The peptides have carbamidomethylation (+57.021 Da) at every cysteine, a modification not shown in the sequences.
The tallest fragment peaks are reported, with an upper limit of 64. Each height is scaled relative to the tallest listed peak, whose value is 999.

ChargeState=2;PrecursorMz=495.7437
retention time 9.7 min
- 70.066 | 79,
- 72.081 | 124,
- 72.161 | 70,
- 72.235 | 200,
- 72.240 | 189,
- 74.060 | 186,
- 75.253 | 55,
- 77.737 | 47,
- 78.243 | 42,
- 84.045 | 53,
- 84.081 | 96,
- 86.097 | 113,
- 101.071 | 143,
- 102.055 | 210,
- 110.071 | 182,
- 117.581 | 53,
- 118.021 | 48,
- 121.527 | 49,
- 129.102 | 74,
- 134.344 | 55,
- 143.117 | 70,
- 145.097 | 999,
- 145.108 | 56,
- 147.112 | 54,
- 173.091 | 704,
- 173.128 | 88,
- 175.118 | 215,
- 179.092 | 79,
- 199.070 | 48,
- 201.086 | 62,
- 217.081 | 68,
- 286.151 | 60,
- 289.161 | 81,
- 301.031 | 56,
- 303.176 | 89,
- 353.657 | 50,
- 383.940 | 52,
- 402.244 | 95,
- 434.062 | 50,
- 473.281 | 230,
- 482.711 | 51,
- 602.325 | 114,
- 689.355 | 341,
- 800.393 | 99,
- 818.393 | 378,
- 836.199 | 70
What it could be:
  TAESEAVQR (confidence 0.99)
Molecular formula: C39H67N13O17 | Theoretical neutral mass: 989.4778 Da | Bonds covered: 7 of 8 | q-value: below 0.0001 | Species: Nitrospira moscoviensis | Precursor neutral mass: 989.473 Da | Order not shown by the fragments: T1-A2
Peaks accounted for: {"y1": 175.118, "y2": 303.176, "y3": 402.244, "y4": 473.281, "y5": 602.325, "y6": 689.355, "y7": 818.393, "b2": 173.091, "y2-NH3": 286.151, "y7-H2O": 800.393, "a1": 74.060, "a2": 145.097, "internal-ES-H2O": 199.070, "internal-AE": 201.086, "internal-ES": 217.081, "immonium V": 72.081, "immonium E-H2O": 84.045, "immonium Q": 101.071, "immonium E": 102.055}

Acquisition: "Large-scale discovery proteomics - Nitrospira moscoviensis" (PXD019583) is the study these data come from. Sample species: Nitrospira moscoviensis. Recorded for this sample: run type: fraction series; strain: M-1; genome: NZ_CP011801.1; material: cells; medium: NOB mineral salts medium with nitrite; setting: membrane bioreactor, steady state; extract: soluble protein fraction, high pH reversed-phase fractionated; fraction: high pH fraction 8. Proteins were cut into peptides with trypsin. For these measurements the instrument was Q Exactive.